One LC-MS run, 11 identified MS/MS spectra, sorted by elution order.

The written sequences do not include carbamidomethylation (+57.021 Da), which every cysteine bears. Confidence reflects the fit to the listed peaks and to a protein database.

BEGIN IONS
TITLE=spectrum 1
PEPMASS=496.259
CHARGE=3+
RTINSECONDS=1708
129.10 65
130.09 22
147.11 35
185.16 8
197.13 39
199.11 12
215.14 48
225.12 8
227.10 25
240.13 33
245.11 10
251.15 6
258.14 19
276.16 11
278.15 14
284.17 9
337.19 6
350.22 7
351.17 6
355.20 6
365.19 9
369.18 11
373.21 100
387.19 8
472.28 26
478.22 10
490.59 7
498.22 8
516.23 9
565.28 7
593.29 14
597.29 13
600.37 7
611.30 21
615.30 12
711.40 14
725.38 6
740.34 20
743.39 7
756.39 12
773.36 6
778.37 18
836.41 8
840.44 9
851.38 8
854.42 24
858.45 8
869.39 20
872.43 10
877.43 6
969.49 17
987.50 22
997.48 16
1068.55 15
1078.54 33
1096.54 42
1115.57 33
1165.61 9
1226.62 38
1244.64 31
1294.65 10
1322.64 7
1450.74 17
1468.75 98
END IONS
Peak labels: 373.21 y3 | 129.10 y1-H2O | 215.14 a2 | 1096.54 b9-H2O | 197.13 internal VP | 1226.62 y10-H2O | 147.11 y1 | 1244.64 y10 | 472.28 y4 | 227.10 internal PE | 987.50 y8 | 130.09 y1-NH3 | 611.30 b5-H2O | 869.39 b7-H2O | 740.34 b6-H2O | 258.14 y2-H2O | 969.49 y8-H2O | 997.48 b8-H2O | 711.40 y6-H2O | 199.11 internal PE-CO | 276.16 y2 | 369.18 internal EKE-H2O | 516.23 internal EKEE | 840.44 y7-H2O | 225.12 b2-H2O | 858.45 y7 | 387.19 internal EKE | 600.37 y5 | 1322.64 b11-H2O | 355.20 y3-H2O
Best hit: EIEKEEEKVPEK (confident)
Molecular formula: C64H107N15O25
Cleavages seen: 8 of 11

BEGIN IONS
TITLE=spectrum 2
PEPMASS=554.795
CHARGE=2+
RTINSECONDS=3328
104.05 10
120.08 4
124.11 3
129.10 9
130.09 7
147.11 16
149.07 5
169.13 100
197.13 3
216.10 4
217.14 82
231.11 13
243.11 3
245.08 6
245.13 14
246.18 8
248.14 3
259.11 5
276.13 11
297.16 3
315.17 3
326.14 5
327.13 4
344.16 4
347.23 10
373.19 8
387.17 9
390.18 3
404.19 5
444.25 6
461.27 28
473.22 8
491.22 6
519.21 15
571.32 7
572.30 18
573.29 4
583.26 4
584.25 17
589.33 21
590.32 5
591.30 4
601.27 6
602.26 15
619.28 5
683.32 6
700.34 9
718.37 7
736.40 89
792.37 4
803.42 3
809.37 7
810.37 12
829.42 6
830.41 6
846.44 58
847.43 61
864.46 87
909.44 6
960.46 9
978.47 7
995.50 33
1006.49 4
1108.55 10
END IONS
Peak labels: 736.40 y6 | 864.46 y7 | 217.14 a2 | 847.43 y7-NH3 | 846.44 y7-H2O | 995.50 y8 | 461.27 y4 | 589.33 y5 | 572.30 y5-NH3 | 147.11 y1 | 245.13 b2 | 276.13 internal QF | 347.23 y3 | 129.10 y1-H2O | 373.19 b3 | 246.18 y2 | 978.47 y8-NH3 | 130.09 y1-NH3 | 571.32 y5-H2O | 444.25 y4-NH3 | 491.22 internal FQNT | 404.19 internal QFQ | 120.08 immonium F | 216.10 internal NT | 344.16 internal QNT | 248.14 internal QF-CO | 297.16 internal NTV-H2O | 390.18 internal FQN | 315.17 internal NTV | 243.11 internal QN
Best hit: LMQFQNTVK (confident)
Molecular formula: C49H81N13O14S
Cleavages seen: 8 of 8

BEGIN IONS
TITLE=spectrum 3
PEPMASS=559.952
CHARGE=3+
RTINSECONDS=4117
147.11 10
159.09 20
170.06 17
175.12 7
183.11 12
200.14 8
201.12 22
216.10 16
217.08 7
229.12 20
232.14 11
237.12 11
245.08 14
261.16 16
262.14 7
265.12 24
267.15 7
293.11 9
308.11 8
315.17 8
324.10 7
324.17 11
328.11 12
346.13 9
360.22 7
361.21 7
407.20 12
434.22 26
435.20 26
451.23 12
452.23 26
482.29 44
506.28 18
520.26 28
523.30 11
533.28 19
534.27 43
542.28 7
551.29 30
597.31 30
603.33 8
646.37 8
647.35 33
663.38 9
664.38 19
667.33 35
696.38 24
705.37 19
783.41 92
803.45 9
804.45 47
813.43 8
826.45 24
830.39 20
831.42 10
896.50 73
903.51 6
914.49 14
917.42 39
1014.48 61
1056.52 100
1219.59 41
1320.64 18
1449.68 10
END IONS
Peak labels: 1014.48 y8 | 534.27 b5-NH3 | 917.42 y7 | 667.33 y5 | 647.35 b6-NH3 | 551.29 b5 | 520.26 y4 | 435.20 b4-NH3 | 434.22 b4-H2O | 452.23 b4 | 830.39 y6 | 664.38 b6 | 533.28 b5-H2O | 261.16 y2 | 324.17 internal VSH | 523.30 a5 | 147.11 y1 | 315.17 b3 | 646.37 b6-H2O | 200.14 a2 | 360.22 y3 | 267.15 b5-H2O^2+
Best hit: QVSHVLPSYFCVNK (confident)
Molecular formula: C76H116N20O21S
Cleavages seen: 11 of 13

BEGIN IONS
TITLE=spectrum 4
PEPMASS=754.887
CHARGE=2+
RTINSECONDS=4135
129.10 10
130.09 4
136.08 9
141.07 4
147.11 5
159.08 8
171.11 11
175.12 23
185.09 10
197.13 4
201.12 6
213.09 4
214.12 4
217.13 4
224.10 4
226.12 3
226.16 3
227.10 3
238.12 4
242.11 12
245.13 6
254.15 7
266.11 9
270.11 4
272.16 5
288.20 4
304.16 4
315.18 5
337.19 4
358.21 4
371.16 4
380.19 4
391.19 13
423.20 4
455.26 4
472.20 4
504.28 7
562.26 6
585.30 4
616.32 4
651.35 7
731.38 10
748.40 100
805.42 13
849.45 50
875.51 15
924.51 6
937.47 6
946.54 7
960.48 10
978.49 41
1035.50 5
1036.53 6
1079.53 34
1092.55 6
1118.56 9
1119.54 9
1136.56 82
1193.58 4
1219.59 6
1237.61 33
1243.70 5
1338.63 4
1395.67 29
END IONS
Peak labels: 748.40 y6 | 1136.56 y10 | 849.45 y7 | 978.49 y8 | 1079.53 y9 | 1237.61 y11 | 1395.67 y13 | 175.12 y1 | 391.19 y3 | 171.11 b2 | 731.38 y6-NH3 | 960.48 y8-H2O | 1119.54 y10-NH3 | 159.08 internal GT | 504.28 y4 | 254.15 b3-H2O | 651.35 y5 | 1219.59 y11-H2O | 245.13 internal PF | 201.12 internal LS | 272.16 b3 | 141.07 internal GT-H2O | 217.13 internal PF-CO | 358.21 internal PFL | 304.16 y2
Best hit: IGTTGTETPFLSER (fairly confident)
Molecular formula: C65H105N17O24
Cleavages seen: 13 of 13

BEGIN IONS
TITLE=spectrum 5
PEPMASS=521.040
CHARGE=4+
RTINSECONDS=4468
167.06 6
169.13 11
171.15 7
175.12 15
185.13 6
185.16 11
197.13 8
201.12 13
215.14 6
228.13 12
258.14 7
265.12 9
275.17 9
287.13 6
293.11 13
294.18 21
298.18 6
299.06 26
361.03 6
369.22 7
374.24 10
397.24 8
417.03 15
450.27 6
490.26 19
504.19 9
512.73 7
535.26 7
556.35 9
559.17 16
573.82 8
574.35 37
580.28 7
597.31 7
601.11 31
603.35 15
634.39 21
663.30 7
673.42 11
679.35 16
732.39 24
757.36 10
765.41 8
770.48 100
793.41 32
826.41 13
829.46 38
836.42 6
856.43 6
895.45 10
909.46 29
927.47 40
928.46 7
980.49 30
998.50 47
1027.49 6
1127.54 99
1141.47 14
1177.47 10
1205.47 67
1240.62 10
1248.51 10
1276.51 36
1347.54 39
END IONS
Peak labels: 770.48 y7 | 1127.54 b11 | 998.50 b10 | 927.47 b9 | 574.35 y5 | 980.49 b10-H2O | 909.46 b9-H2O | 679.35 b7 | 201.12 internal VT | 826.41 b8 | 228.13 internal VQ | 673.42 y6 | 169.13 internal PV-CO | 1240.62 b12 | 374.24 y3 | 275.17 y2 | 197.13 internal PV | 397.24 internal PVTV | 258.14 y2-NH3 | 580.28 b6 | 185.13 internal LA | 298.18 internal PVT
Best hit: KAHDAGVFTAELAPVTVVQK (confident)
Molecular formula: C94H153N25O28
Cleavages seen: 12 of 19

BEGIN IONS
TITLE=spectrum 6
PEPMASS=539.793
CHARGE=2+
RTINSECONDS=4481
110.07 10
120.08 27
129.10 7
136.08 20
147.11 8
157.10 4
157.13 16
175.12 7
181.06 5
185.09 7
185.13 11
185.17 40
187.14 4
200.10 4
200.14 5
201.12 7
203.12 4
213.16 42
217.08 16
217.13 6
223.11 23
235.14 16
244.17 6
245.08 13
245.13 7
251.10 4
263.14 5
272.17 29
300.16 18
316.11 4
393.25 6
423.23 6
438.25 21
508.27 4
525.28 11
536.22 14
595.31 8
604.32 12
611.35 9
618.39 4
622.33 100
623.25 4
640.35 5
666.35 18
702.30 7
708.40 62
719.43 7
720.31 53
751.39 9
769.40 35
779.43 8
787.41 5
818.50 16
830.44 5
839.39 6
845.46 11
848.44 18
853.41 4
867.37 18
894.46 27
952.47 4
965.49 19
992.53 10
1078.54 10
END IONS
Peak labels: 120.08 immonium F | 894.46 y8 | 965.49 y9 | 666.35 y6 | 300.16 b3 | 157.13 a2 | 185.13 b2 | 595.31 y5 | 779.43 y7 | 147.11 y1 | 129.10 y1-H2O | 393.25 y3 | 508.27 y4
Best hit: IADIASDFVK (confident)
Molecular formula: C49H79N11O16
Cleavages seen: 8 of 9

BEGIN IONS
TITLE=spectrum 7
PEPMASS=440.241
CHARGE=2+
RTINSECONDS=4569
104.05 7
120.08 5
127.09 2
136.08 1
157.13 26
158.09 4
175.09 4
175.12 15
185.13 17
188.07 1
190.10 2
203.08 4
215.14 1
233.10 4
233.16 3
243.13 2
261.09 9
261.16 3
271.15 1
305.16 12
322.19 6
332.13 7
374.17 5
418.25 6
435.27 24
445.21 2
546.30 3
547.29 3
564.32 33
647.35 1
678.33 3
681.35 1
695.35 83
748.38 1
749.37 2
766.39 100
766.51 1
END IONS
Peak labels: 766.39 y6 | 695.35 y5 | 564.32 y4 | 157.13 a2 | 435.27 y3 | 185.13 b2 | 175.12 y1 | 305.16 y2-NH3 | 261.09 internal ME | 332.13 internal AME | 104.05 immonium M | 418.25 y3-NH3 | 322.19 y2 | 374.17 internal MEL | 120.08 immonium F | 203.08 internal AM | 175.09 internal AM-CO | 158.09 y1-NH3 | 233.10 internal ME-CO | 678.33 y5-NH3 | 546.30 y4-H2O | 233.16 internal LF-CO | 261.16 internal LF | 547.29 y4-NH3 | 749.37 y6-NH3 | 445.21 b4 | 243.13 internal EL | 748.38 y6-H2O | 215.14 internal EL-CO
Best hit: IAMELFR (confident)
Molecular formula: C40H66N10O10S
Cleavages seen: 6 of 6

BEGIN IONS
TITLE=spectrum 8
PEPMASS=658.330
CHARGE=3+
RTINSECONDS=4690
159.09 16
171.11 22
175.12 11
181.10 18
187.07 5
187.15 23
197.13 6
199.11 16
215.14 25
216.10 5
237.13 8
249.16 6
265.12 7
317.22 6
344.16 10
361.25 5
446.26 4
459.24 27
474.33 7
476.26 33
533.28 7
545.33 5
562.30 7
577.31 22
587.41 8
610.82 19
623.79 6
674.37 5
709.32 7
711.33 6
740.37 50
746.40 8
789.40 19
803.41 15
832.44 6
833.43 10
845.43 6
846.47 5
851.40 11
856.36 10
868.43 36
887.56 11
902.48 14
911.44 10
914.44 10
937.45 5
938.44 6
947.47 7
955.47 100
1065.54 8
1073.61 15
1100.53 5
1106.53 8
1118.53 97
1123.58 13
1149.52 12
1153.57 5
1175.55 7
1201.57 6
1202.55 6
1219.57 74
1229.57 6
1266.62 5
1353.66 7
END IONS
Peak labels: 215.14 b2 | 187.15 a2 | 789.40 y6 | 902.48 y7 | 175.12 y1 | 1065.54 y8 | 1353.66 y11 | 533.28 y8^2+ | 197.13 b2-H2O | 1266.62 y10
Best hit: TLLYESNSYISNLHYR (fairly confident)
Molecular formula: C89H133N23O28
Cleavages seen: 7 of 15
Probably co-isolated: LDVHEDM(ox)WQEEVEGLK (3+), giving 317.22 y3 | 446.26 y4 | 545.33 y5 | 674.37 y6 | 709.32 b6 | 803.41 y7 | 856.36 b7

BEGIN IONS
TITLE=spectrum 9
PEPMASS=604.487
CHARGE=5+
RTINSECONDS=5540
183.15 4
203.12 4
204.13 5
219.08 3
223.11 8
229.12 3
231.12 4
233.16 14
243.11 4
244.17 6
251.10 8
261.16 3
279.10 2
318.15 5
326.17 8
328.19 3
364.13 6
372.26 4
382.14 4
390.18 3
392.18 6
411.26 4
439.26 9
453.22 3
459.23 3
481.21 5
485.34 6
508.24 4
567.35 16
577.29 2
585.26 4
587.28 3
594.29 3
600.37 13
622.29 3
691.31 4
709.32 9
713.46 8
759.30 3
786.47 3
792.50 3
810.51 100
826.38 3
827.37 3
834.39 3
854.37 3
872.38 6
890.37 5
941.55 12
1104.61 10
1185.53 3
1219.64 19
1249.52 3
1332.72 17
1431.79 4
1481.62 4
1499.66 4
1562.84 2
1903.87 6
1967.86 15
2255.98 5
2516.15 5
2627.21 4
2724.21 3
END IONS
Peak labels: 1967.86 y17 | 233.16 a2 | 1903.87 y17-CH4SO | 2516.15 y21 | 2255.98 y19 | 890.37 y8 | 204.13 y2 | 2627.21 y22-NH3 | 1499.66 y13 | 585.26 y5 | 261.16 b2 | 1249.52 y11
Best hit: FLNQFICKPNWAHIDLMGTM(ox)HEDGK (fairly confident)
Molecular formula: C134H200N36O38S3
Cleavages seen: 9 of 24
Probably co-isolated: YSMVIDYMPIDLKPK (3+), giving 244.17 y2 | 251.10 b2 | 372.26 y3 | 382.14 b3 | 481.21 b4 | 485.34 y4 | 594.29 b5 | 600.37 y5 | 709.32 b6 | 713.46 y6 | 810.51 y7 | 872.38 b7 | 941.55 y8 | 1104.61 y9 | 1219.64 y10 | 1332.72 y11 | 1431.79 y12 | 1562.84 y13

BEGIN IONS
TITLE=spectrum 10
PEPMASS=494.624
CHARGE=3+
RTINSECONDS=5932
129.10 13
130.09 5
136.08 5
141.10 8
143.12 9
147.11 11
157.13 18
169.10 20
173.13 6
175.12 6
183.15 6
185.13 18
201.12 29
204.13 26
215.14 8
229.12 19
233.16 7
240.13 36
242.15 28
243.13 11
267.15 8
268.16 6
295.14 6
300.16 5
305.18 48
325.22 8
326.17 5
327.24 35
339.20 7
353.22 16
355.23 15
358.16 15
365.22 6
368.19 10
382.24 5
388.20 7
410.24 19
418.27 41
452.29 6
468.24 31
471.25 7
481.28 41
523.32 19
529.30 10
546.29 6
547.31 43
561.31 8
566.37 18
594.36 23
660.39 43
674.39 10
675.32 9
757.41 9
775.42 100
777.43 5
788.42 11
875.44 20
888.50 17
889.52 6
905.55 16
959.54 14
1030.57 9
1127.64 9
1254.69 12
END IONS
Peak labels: 775.42 y7 | 305.18 y3 | 547.31 y5 | 660.39 y6 | 418.27 y4 | 240.13 internal PAA | 327.24 a4 | 468.24 internal PAALD | 201.12 y4-NH3^2+ | 242.15 b3 | 204.13 y2 | 594.36 b7 | 169.10 internal PA | 523.32 b6 | 229.12 internal LD | 185.13 b2 | 566.37 a7 | 157.13 a2 | 888.50 y8 | 353.22 internal IPAA | 358.16 internal DLE | 355.23 b4 | 959.54 y9 | 129.10 y1-H2O | 147.11 y1 | 243.13 internal LE | 529.30 y5-H2O | 1127.64 y11 | 757.41 y7-H2O | 1030.57 y10 | 215.14 internal LT | 141.10 internal PA-CO | 471.25 internal LDLE | 339.20 internal AGIP | 452.29 b5 | 268.16 internal GIP | 300.16 internal ALD | 130.09 y1-NH3
Best hit: LAGIPAALDLELTGK (confident)
Molecular formula: C67H116N16O21
Cleavages seen: 13 of 14

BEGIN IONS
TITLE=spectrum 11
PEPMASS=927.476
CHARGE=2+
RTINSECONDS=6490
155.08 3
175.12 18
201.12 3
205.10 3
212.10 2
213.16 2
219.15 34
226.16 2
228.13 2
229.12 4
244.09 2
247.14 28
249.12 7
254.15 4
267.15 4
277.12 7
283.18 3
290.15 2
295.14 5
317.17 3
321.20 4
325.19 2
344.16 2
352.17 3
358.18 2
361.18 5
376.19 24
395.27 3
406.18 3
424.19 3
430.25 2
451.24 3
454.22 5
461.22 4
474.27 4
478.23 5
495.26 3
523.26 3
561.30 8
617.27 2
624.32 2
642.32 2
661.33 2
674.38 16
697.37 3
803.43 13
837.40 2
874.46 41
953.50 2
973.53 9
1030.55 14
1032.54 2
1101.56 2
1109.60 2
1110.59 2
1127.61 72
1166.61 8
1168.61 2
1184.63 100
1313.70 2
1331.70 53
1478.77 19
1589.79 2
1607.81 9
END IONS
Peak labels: 1184.63 y12 | 1127.61 y11 | 1331.70 y13 | 874.46 y8 | 219.15 a2 | 247.14 b2 | 376.19 b3 | 1478.77 y14 | 175.12 y1 | 674.38 y6 | 1030.55 y10 | 803.43 y7 | 973.53 y9 | 1607.81 y15 | 1166.61 y12-H2O | 561.30 y5 | 249.12 internal EF-CO | 277.12 internal EF | 361.18 y3 | 295.14 internal FF | 229.12 internal VE | 267.15 internal FF-CO | 254.15 internal PGV | 474.27 y4 | 424.19 internal EFF | 523.26 b4 | 352.17 internal FFG | 495.26 a4 | 201.12 internal LS | 205.10 internal FG | 155.08 internal GP | 325.19 internal PGVA | 212.10 internal GPG | 1110.59 y11-H2O M+1 | 358.18 b3-H2O | 1313.70 y13-H2O | 344.16 y3-NH3 | 1109.60 y11-H2O | 290.15 y2 | 228.13 internal GVA | 1589.79 y15-H2O
Best hit: FVEFFGPGVAELSIADR (confident)
Molecular formula: C87H128N20O25
Cleavages seen: 15 of 16

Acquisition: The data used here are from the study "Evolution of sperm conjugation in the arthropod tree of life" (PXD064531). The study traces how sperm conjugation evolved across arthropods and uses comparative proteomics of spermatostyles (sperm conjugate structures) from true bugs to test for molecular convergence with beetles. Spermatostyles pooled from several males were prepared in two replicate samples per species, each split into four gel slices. Conditions of this sample: organism: Cuerna striata; material: spermatostyles (pooled from several males); extract: SDS-PAGE gel slice, in-gel tryptic digest; fraction: gel slice 2. The enzyme used for digestion was trypsin. Tandem mass spectra were obtained on Orbitrap Fusion Lumos.